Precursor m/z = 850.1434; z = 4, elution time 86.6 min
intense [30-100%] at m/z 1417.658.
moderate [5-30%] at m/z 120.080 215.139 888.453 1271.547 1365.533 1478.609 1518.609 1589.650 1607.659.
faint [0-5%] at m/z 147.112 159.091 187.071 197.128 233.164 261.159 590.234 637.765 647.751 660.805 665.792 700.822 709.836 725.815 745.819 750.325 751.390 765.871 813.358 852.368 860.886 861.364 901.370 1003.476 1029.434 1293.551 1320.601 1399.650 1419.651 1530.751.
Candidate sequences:
#1 EIGEFSEHHFYC(cam)AIFIPSTEDHAYQLEK | 90%
Mods: carbamidomethylation on C12
Molecular formula: C155H217N37O48S
Calculated monoisotopic mass: 3396.5397 Da
Mass error: +1.4 ppm
Matched intensity: 69%
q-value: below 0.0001
Source protein: Signal transduction protein TRAP (traP, Q7A2Q4)
Position in protein: 58-85
Taxon: Staphylococcus aureus
Neutral mass: 3396.544 Da
Fragment ions: y12 = 1417.66, b13-H2O = 1589.65, a2 = 215.14, b13 = 1607.66, b12-H2O = 1518.61, y7 = 888.45, immonium F = 120.08, y13 = 1530.75, y11 = 1320.60, internal GE = 187.07, y6 = 751.39, y8 = 1003.48, internal IF-CO = 233.16, y12-H2O = 1399.65, y11++ = 660.81, b14++ = 860.89, internal IF = 261.16, y1 = 147.11, y12-NH3++ = 700.82, y13++ = 765.87

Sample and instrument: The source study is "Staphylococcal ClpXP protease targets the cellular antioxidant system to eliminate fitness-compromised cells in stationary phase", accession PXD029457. Material from Staphylococcus aureus was analysed. The enzyme used for digestion was trypsin. These spectra were measured on Orbitrap Fusion Lumos.